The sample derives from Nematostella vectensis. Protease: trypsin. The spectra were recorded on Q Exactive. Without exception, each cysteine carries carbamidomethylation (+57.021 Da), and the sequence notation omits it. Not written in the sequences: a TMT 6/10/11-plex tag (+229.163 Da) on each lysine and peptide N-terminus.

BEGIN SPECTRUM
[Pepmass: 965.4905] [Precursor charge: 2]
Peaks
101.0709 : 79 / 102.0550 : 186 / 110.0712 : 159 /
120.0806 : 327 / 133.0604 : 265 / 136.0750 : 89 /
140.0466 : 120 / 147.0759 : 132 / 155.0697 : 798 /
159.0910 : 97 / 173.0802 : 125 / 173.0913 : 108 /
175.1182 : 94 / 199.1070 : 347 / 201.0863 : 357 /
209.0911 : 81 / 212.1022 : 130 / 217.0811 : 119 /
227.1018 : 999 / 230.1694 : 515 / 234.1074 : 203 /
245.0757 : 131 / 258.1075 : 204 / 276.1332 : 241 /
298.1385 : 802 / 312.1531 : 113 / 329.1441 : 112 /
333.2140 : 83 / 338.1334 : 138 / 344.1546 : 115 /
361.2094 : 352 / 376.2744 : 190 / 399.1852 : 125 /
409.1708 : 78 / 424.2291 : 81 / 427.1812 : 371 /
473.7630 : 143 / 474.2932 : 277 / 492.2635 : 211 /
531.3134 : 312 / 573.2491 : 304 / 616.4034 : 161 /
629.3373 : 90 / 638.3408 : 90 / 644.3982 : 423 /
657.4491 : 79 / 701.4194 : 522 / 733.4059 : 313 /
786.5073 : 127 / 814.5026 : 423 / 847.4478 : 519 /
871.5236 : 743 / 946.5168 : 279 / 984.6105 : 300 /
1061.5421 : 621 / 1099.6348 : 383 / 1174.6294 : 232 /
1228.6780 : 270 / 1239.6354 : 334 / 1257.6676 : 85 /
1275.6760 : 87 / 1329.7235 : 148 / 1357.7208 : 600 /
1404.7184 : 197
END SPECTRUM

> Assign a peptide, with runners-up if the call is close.
1) MIGLGLGIDEEPEAEGA | secure, 99%

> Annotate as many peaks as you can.
147.0759: y2
573.2491: y6
361.2094: b1
474.2932: b2
531.3134: b3
644.3982: b4
701.4194: b5
814.5026: b6
871.5236: b7
984.6105: b8
1099.6348: b9
1228.6780: b10
1357.7208: b11
258.1075: y3-18
329.1441: y4-18
333.2140: a1
616.4034: a4
786.5073: a6
1329.7235: a11
298.1385: PEA internal
427.1812: EPEA internal
102.0550: immonium E
230.1694: tag ion

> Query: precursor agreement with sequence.
The computed m/z is 965.4875; the error is therefore +3.1 ppm.